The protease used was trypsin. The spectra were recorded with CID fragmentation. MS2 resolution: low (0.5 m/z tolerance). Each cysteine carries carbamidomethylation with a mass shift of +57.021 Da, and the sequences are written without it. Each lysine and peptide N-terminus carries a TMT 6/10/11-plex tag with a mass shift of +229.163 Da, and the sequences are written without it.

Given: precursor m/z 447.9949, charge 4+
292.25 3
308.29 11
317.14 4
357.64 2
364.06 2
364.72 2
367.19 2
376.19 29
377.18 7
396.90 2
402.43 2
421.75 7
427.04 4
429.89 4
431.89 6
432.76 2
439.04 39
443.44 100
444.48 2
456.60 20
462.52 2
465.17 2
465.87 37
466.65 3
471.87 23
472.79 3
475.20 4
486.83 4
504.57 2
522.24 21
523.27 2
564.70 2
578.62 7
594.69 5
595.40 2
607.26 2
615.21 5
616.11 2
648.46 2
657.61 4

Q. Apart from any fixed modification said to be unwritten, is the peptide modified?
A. No, nothing to report.

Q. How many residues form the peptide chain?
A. Number of residues: 12.

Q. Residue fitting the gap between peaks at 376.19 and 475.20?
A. A residue mass of 99.07, that of valine (V), matches the observed gap of 99.01.

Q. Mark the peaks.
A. y(1) = 376.19 | y(2) = 475.20 | b(6)²⁺ = 486.83 | b(7)²⁺ = 522.24 | b(9)²⁺ = 607.26 | precursor-H2O⁴⁺ = 443.44 | y(1) isotope = 377.18

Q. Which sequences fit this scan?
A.
  HSEMEEAIGTVK [almost certain]

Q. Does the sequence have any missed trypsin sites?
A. No.